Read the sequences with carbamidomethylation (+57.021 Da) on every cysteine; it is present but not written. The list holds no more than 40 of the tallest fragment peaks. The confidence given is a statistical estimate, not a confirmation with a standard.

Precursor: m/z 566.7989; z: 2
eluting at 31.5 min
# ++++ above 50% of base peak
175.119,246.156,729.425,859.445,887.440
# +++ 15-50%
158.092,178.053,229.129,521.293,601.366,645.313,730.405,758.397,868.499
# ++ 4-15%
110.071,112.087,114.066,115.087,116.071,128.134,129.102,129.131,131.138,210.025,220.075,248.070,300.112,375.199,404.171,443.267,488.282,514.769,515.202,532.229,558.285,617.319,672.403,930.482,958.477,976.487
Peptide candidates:
  SCRGALLEAR (confidence 99%)
PTMs: only the fixed ones | Molecular formula: C45H81N17O15S | Theoretical neutral mass: 1131.5819 Da | Precursor mass error: +1.2 ppm | Matched intensity: 82% | Backbone bonds with an ion: 8 of 9 | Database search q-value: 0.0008 | Protein: Striated muscle-specific serine/threonine-protein kinase (Speg, Q62407) | Position in protein: 1429-1438 | Residues the ladder does not order: S1-C2
Fragment annotation: 112.087 = immonium R-NH3 | 158.092 = y1-NH3 | 175.119 = y1 | 220.075 = a2 | 229.129 = y2-NH3 | 246.156 = y2 | 248.070 = b2 | 375.199 = y3 | 404.171 = b3 | 443.267 = y8++ | 488.282 = y4 | 514.769 = y9-NH3++ | 515.202 = b5-NH3 | 532.229 = b5 | 558.285 = prec-NH3++ | 601.366 = y5 | 617.319 = a6 | 645.313 = b6 | 672.403 = y6 | 729.425 = y7 | 730.405 = a7 | 758.397 = b7 | 859.445 = a8 | 868.499 = y8-NH3 | 887.440 = b8 | 930.482 = a9 | 958.477 = b9

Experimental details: Species listed for the study: Acyrthosiphon pisum and Mus musculus. The protease here was trypsin. Fragment ions were generated by HCD.